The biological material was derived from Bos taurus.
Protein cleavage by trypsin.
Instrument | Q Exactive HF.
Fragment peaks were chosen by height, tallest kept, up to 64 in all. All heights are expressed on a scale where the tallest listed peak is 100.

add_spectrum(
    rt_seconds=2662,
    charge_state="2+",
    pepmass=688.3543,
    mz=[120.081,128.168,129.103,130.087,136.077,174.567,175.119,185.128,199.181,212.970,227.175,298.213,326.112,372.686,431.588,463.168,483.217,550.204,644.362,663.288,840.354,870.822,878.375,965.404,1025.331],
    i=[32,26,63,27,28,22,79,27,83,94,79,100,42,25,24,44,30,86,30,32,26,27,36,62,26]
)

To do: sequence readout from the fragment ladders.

The precursor m/z of 688.3543 at charge 2+ translates to a neutral mass of 1374.694 Da.

With water plus a proton (19.018) as the starting point, the y ladder from the C-terminus reads:
y1 175.119: +156.101 = R
y2 326.112: +150.993 = C(+47.98)
y3 463.168: +137.056 = H
y4 550.204: +87.036 = S
y5 663.288: +113.084 = L/I
y7 878.375: +215.087 = a mass that would fit N + T, or Q + S
y8 965.404: +87.029 = S
Subtract the last y ion from the whole peptide (MH+): 410.30 = a gap, left open

Beginning at a proton (1.007), read the b ions from the N-terminus:
b2 227.175: +226.168 = tentatively L/I + L/I
b3 298.213: +71.038 = A

Between the cleavages of b 298.213 and y 965.404, by the precursor mass: 113.09 = L/I

From these steps alone: <226.168>ALS<215.087>LSHC(triox)R. I and L are not distinguished.

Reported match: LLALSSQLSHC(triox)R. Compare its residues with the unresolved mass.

The gap of 226.168 is LL, calculated 226.168.
The gap of 215.087 is SQ, calculated 215.091.
Total: 1374.693 Da calculated, 1374.694 Da from the precursor.

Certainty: 0.90
Interpreted peaks: 175.119: y1; 185.128: int LA; 199.181: a2; 227.175: b2; 298.213: b3; 326.112: y2; 463.168: y3; 550.204: y4; 663.288: y5; 878.375: y7; 965.404: y8